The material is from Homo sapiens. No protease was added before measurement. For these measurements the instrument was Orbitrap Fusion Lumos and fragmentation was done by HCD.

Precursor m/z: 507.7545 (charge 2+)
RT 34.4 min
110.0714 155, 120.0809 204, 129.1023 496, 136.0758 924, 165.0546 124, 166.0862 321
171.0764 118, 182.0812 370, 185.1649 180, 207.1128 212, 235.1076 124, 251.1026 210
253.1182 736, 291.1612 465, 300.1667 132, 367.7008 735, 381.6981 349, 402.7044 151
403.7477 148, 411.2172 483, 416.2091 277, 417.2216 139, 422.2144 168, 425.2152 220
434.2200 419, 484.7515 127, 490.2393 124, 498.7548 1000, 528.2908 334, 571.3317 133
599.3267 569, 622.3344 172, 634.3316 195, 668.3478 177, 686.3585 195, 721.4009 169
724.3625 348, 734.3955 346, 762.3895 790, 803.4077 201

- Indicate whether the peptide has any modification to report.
  No reportable modification.

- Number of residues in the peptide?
  8 residues.

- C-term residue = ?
  Phenylalanine, symbol F.

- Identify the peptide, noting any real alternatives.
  {"RENKAYSF": "98%"}

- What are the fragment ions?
  immonium F at 120.0809; immonium Y at 136.0758; y1 at 166.0862; y2-H2O at 235.1076; int(YS) at 251.1026; y2 at 253.1182; b5-H2O(2+) at 291.1612; b5(2+) at 300.1667; b6(2+) at 381.6981; b7-H2O(2+) at 416.2091; b7(2+) at 425.2152; b4 at 528.2908; a5 at 571.3317; b5 at 599.3267; a6 at 734.3955; b6 at 762.3895

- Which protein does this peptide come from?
  Stalled ribosome sensor GCN1 (GCN1, Q92616), residues 794 to 801.

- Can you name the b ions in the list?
  b4, b5, b6 and b7.